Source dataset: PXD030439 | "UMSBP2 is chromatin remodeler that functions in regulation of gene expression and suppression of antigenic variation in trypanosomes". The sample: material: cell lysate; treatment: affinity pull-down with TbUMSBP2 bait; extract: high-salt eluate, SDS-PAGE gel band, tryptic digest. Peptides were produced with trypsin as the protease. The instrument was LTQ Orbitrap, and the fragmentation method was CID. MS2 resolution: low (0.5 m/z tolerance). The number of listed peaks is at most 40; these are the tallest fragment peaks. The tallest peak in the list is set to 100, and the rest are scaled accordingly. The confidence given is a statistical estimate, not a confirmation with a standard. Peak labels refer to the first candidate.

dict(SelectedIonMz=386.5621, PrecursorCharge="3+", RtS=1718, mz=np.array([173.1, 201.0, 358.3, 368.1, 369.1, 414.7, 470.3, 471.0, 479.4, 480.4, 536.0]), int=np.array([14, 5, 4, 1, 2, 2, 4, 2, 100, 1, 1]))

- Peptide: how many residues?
  Its length is 10 residues.

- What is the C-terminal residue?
  R, that is, arginine.

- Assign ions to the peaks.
  y6++	358.3
y7++ +I	414.7
y8++ +E	479.4
b2 +SI	201.0
y8-H2O++	470.3
a2	173.1

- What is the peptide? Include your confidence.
  SIEIPFKPAR
Certainty: 99%

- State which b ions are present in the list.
  b2.

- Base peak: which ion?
  For m/z 479.4, the assignment is y8++: the last 8 residues (EIPFKPAR), charge 2+.